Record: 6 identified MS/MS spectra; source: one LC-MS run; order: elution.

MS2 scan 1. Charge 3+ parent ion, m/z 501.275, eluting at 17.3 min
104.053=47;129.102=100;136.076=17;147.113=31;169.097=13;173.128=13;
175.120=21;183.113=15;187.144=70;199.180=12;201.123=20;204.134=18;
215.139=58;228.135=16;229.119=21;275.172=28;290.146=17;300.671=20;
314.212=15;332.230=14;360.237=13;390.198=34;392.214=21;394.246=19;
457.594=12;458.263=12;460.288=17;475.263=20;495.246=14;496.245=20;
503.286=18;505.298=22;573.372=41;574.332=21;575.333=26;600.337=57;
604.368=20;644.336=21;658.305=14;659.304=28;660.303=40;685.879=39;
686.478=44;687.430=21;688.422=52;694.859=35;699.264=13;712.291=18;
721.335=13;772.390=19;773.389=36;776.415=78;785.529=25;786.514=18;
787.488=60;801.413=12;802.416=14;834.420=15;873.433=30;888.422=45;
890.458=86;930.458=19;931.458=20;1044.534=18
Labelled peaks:
147.113	y1 +K
332.230	y3 +GK
460.288	y4 +Q
573.372	y5 +I
785.529	y7 +VI
685.879	y13(2+)
457.594	y13(3+)
129.102	y1-18
104.053	Imm-M
Suggested sequence: MPDGNTTVIIQGKK
Chance of being right: 90%
Alternative assignments: none found

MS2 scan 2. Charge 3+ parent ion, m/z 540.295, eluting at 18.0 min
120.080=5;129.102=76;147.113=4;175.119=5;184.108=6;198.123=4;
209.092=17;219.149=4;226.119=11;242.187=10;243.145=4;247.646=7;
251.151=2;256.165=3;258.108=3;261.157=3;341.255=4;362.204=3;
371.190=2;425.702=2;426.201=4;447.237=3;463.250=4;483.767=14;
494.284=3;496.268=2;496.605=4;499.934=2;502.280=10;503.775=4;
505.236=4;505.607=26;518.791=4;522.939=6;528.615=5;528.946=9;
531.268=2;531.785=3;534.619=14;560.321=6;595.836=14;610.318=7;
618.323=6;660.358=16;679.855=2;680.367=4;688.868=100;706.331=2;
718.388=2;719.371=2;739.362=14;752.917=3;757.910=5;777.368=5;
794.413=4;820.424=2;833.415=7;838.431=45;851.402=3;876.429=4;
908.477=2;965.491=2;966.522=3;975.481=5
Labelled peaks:
175.119	y1 +R
494.284	y3 +YR
247.646	y3(2+)
447.237	y7(2+)
503.775	y8(2+) +L
560.321	y9(2+) +L
595.836	y10(2+) +A
660.358	y11(2+) +E
688.868	y12(2+) +G
752.917	y13(2+) +K
502.280	y13(3+)
243.145	b2 +NK
706.331	y5-17
777.368	y6-17
876.429	y7-17
226.119	b2-17
534.619	p-17(3+)
258.108	GEA internal
371.190	GEAL internal
Suggested sequence: NKGEALLVANDYRR
Chance of being right: 99%
Alternative assignments: none found
Likely co-fragmented peptide: LKVEFTTNK (2+), giving y1 147.113, b2 242.187, y2 261.157, b3 341.255, y3 362.204, y4 463.250, y5 610.318, y6 739.362, y7 838.431, y8 966.522

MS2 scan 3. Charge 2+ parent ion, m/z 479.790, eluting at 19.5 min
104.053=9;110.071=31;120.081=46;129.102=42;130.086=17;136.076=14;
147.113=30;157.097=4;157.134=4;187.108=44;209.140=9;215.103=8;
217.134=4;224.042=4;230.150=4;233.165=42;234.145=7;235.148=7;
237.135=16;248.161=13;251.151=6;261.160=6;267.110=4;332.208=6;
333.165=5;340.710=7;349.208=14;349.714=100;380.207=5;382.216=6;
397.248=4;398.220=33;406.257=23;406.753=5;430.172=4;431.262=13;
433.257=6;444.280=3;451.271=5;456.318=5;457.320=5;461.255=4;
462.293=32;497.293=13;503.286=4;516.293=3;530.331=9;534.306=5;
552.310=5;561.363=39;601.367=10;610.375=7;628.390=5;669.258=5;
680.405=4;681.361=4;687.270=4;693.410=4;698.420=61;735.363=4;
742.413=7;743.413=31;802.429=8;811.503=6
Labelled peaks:
147.113	y1 +K
248.161	y2 +T
349.208	y3 +T
462.293	y4 +I
561.363	y5 +V
698.420	y6 +H
349.714	y6(2+)
811.503	y7 +L
406.257	y7(2+)
261.160	b2 +FL
398.220	b3 +H
610.375	b5 +VI
129.102	y1-18
130.086	y1-17
230.150	y2-18
444.280	y4-18
680.405	y6-18
340.710	y6-18(2+)
397.248	y7-18(2+)
380.207	b3-18
693.410	b6-18
233.165	a2
209.140	HV-28 internal
237.135	HV internal
251.151	LH internal
110.071	Imm-H
120.081	Imm-F
Suggested sequence: FLHVITTK
Chance of being right: 99%
Alternative assignments: none found

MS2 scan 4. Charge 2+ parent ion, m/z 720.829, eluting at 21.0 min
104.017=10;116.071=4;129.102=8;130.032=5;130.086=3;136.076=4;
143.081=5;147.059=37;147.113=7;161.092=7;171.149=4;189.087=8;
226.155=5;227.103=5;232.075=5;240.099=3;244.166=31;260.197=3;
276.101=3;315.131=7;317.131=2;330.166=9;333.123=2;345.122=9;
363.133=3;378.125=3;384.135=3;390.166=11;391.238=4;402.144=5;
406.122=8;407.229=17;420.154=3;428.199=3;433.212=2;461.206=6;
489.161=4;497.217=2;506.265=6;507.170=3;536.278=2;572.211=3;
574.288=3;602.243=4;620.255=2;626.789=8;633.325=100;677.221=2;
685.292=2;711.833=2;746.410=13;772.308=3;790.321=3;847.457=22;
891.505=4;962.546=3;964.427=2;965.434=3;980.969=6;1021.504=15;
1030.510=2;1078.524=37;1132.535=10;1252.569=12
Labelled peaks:
147.113	y1 +K
244.166	y2 +P
407.229	y3 +Y
633.325	y5 +PE
746.410	y6 +I
847.457	y7 +T
1021.504	y8 +C[+71.0371]
1078.524	y9 +G
1252.569	y10 +C[+71.0371]
626.789	y10(2+)
189.087	b2 +ST
363.133	b3 +C[+71.0371]
420.154	b4 +G
129.102	y1-18
130.086	y1-17
226.155	y2-18
345.122	b3-18
402.144	b4-18
790.321	b7-18
161.092	a2
227.103	PE internal
232.075	C[+71.0371]G internal
276.101	TC[+71.0371] internal
333.123	TC[+71.0371]G internal
390.166	PEY internal
406.122	C[+71.0371]GC[+71.0371] internal
507.170	TC[+71.0371]GC[+71.0371] internal
136.076	Imm-Y
Suggested sequence: STC[+71.0371]GC[+71.0371]TIPEYPK
Chance of being right: 90%
Alternative assignments: none found

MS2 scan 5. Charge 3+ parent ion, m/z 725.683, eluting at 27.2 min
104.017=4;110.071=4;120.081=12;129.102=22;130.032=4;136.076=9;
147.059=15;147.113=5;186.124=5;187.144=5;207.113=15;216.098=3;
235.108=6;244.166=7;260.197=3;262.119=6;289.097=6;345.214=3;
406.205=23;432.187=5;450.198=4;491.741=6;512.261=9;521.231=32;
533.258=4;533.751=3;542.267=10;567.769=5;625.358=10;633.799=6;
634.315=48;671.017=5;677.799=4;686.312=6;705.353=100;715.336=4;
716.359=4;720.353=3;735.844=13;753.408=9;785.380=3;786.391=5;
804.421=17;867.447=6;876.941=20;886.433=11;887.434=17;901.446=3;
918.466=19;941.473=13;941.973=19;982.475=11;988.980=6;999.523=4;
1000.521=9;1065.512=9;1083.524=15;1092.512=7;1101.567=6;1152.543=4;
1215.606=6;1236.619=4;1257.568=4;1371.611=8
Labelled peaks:
406.205	y4
521.231	y5 +D
634.315	y6 +L
705.353	y7 +A
804.421	y8 +V
918.466	y9 +N
1092.512	y10 +C[+71.0371]
262.119	b2 +FN
512.261	b4 +IH
753.408	b6 +IQ
867.447	b7 +N
982.475	b8 +D
491.741	b8(2+)
1083.524	b9 +T
542.267	b9(2+)
1257.568	b10 +C[+71.0371]
1371.611	b11 +N
686.312	b11(2+)
735.844	b12(2+) +V
901.446	y9-17
1065.512	b9-18
533.258	b9-18(2+)
533.751	b9-17(2+)
677.799	b11-17(2+)
289.097	C[+71.0371]N internal
110.071	Imm-H
120.081	Imm-F
Suggested sequence: FNIHIQNDTC[+71.0371]NVALDSSGR
Chance of being right: 90%
Alternative assignments: none found

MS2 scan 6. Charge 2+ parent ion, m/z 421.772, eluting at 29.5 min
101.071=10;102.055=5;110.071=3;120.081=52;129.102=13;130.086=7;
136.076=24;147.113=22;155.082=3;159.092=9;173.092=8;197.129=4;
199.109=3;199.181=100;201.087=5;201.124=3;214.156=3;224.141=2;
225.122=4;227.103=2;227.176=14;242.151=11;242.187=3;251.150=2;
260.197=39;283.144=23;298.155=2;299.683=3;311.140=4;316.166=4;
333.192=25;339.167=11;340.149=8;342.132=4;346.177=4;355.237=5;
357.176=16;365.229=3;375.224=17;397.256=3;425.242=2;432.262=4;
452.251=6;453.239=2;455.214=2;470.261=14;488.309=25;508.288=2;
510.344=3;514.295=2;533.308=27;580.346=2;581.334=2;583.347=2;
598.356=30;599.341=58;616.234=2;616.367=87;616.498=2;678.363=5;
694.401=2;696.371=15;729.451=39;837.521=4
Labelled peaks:
147.113	y1 +K
260.197	y2 +L
375.224	y3 +D
488.309	y4 +L
616.367	y5 +Q
729.451	y6 +I
365.229	y6(2+)
227.176	b2 +LI
355.237	b3 +Q
583.347	b5 +LD
129.102	y1-18
130.086	y1-17
242.187	y2-18
598.356	y5-18
599.341	y5-17
299.683	y5-18(2+)
199.181	a2
214.156	IQ-28 internal
242.151	IQ internal
357.176	QLD internal
470.261	IQLD internal
101.071	Imm-Q
Suggested sequence: LIQLDLK
Chance of being right: 99%
Alternative assignments: none found

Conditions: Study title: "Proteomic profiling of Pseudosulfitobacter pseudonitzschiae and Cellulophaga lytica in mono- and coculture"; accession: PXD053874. The study's record names Cellulophaga lytica and Pseudosulfitobacter pseudonitzschiae. For digestion, trypsin was used. The instrument was Orbitrap Exploris 480, and the fragmentation method was HCD.